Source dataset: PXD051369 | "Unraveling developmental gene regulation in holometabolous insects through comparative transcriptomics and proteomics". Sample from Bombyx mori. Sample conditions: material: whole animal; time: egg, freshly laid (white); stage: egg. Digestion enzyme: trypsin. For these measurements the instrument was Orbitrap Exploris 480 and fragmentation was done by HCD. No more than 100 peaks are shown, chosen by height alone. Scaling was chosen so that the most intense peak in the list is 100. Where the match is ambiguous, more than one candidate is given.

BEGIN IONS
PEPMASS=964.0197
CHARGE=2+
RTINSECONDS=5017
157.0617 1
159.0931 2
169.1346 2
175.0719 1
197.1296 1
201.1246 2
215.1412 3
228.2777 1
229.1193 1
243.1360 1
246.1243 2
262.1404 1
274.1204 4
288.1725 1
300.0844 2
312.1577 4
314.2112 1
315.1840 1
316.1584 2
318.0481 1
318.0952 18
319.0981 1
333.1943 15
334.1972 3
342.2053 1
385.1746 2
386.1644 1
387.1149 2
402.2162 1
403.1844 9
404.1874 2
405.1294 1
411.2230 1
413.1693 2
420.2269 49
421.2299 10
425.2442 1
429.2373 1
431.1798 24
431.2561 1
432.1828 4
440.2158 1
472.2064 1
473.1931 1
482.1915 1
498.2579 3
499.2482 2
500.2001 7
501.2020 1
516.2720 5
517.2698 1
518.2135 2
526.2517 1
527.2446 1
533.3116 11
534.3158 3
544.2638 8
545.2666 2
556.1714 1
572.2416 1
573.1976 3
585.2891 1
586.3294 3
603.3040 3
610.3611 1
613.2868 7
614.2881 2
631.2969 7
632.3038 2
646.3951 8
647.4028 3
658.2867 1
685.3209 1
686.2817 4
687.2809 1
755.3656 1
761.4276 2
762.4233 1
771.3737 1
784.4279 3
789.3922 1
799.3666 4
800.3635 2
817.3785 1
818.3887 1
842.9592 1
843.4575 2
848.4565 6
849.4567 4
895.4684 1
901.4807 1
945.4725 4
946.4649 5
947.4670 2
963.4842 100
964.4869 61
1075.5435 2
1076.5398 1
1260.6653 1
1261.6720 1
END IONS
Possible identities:
- ELPVDLK(cam)YQPTPNIDK	tentative, 40%
- other	tentative, 60%
Measured neutral mass: 1926.025 Da
Marked peaks: 215.1412 is a2; 243.1360 is b2; 262.1404 is y2; 586.3294 is y5; 784.4279 is y7; 842.9592 is y14(2+); 843.4575 is y14(2+)+i; 895.4684 is y8-NH3; 1075.5435 is y9; 1076.5398 is y9+i; 1260.6653 is y10; 1261.6720 is y10+i